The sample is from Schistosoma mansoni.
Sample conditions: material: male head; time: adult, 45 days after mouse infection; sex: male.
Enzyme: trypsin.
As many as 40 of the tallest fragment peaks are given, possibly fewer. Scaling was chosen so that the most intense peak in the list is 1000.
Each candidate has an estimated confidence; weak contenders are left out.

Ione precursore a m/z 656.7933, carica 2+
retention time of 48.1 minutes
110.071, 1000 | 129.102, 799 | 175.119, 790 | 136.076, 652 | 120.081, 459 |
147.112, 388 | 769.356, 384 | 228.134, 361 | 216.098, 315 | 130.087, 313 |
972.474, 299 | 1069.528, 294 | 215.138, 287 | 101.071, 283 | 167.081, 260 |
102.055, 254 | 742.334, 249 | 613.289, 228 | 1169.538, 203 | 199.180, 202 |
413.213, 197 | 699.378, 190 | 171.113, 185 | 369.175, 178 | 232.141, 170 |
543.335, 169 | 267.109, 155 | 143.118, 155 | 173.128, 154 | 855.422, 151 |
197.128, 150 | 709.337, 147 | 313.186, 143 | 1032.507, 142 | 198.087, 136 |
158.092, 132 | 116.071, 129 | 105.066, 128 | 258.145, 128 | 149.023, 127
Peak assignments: Imm-Q (101.071); Imm-E (102.055); Imm-H (110.071); y1-H2O (129.102); y1-NH3 (130.087); y1 (147.112); y2-H2O (258.145); y3 (413.213); y5 (613.289); y6 (742.334); y7 (855.422)
ID: [-17.0265]-QMSQLEAEHEK
Est. probability: 99%
Alternative assignments: none in contention
PTMs: cyclisation to pyroglutamate on the N-terminus; Elemental formula: C54H85N15O21S; Theoretical neutral mass: 1311.5765 Da; Mass error: -3.4 ppm; Bonds covered: 5 of 10